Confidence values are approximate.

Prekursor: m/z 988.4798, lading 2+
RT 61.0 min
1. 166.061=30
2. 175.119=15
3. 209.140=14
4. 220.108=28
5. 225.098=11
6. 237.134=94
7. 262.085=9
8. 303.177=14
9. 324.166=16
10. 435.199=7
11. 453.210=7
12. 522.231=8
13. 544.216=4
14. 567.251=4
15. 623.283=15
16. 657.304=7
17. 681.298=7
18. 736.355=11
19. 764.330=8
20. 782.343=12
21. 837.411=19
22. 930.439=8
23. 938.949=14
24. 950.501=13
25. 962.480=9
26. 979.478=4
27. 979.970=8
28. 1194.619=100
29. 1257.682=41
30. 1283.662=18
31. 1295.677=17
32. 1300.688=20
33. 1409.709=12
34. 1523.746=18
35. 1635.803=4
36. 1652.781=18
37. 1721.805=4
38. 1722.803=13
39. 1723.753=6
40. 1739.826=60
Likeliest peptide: VHSENNTPFLTITSMER - 99%
Modified residues: none; Precursor mass error: -1.0 ppm; Matched intensity: 74%; Cleavages seen: 14 of 16; From protein: Dolichyl-diphosphooligosaccharide--protein glycosyltransferase subunit 1 (DPMN_005286, A0A9D4MRV9); Protein's organism: Dreissena polymorpha; Measured neutral mass: 1974.945 Da; Residues the ladder does not order: P8-F9, M15-E16
Peak identities: y1 (175.119), a2 (209.140), internal-HS (225.098), b2 (237.134), b3 (324.166), y3 (435.199), b4 (453.210), y4 (522.231), b5 (567.251), y5 (623.283), b6 (681.298), y6 (736.355), b7-H2O (764.330), b7 (782.343), y7 (837.411), y16-NH3²⁺ (930.439), y16²⁺ (938.949), y8 (950.501), precursor-H2O²⁺ (979.478), precursor-NH3²⁺ (979.970), y10 (1194.619), y11 (1295.677), y12 (1409.709), y13 (1523.746), y14 (1652.781), y15-H2O (1721.805), y15-NH3 (1722.803), y15 (1739.826)

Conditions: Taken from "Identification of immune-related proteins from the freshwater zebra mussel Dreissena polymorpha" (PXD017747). The sample was obtained from Dreissena polymorpha. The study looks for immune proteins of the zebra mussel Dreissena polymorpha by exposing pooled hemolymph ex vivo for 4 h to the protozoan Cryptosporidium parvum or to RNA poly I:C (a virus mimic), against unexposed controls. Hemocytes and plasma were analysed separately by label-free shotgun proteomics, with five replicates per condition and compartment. Enzyme: trypsin. What were the spectra measured on? Q Exactive HF.